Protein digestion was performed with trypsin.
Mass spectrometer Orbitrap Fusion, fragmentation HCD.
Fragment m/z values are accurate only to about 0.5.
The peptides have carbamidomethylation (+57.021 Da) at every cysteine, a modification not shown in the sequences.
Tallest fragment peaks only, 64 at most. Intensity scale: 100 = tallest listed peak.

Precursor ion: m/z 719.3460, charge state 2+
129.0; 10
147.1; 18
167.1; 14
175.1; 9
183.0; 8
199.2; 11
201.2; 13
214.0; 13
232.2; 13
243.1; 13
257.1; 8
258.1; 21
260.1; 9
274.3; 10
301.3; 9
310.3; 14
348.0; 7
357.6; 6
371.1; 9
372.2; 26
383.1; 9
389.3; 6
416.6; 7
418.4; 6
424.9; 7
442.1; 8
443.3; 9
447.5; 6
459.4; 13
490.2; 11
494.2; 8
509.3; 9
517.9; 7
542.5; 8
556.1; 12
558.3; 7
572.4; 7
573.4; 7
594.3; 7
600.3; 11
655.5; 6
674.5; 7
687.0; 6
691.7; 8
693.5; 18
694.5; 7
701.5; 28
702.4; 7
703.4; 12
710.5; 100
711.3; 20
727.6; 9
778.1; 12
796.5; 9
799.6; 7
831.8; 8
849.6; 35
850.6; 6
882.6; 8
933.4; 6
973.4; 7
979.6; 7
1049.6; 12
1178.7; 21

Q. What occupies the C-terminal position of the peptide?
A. Lysine, K.

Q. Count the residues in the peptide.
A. Peptide length = 12 residues.

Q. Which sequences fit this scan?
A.
- QMEAEGVVFHYK | very strong, 99%

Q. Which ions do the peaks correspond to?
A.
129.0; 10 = ?
147.1; 18 = y1
167.1; 14 = ?
175.1; 9 = ?
183.0; 8 = ?
199.2; 11 = ?
201.2; 13 = ?
214.0; 13 = ?
232.2; 13 = a2
243.1; 13 = ?
257.1; 8 = ?
258.1; 21 = ?
260.1; 9 = b2
274.3; 10 = ?
301.3; 9 = ?
310.3; 14 = y2
348.0; 7 = ?
357.6; 6 = ?
371.1; 9 = ?
372.2; 26 = b3-NH3
383.1; 9 = ?
389.3; 6 = b3
416.6; 7 = ?
418.4; 6 = ?
424.9; 7 = ?
442.1; 8 = ?
443.3; 9 = b4-NH3
447.5; 6 = y3
459.4; 13 = ?
490.2; 11 = ?
494.2; 8 = ?
509.3; 9 = ?
517.9; 7 = ?
542.5; 8 = ?
556.1; 12 = ?
558.3; 7 = ?
572.4; 7 = b5-NH3
573.4; 7 = ?
594.3; 7 = y4
600.3; 11 = ?
655.5; 6 = y11^2
674.5; 7 = ?
687.0; 6 = ?
691.7; 8 = ?
693.5; 18 = y5
694.5; 7 = y5+i
701.5; 28 = ?
702.4; 7 = ?
703.4; 12 = ?
710.5; 100 = p-H2O^2
711.3; 20 = ?
727.6; 9 = ?
778.1; 12 = ?
796.5; 9 = ?
799.6; 7 = ?
831.8; 8 = ?
849.6; 35 = y7
850.6; 6 = y7+i
882.6; 8 = ?
933.4; 6 = ?
973.4; 7 = ?
979.6; 7 = ?
1049.6; 12 = y9
1178.7; 21 = y10

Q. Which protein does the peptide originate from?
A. Glutamate synthase subunit beta (KEC54_18005, A0AAX3WBY2), residues 204 to 215 (not unique: other genes encoding it, 1).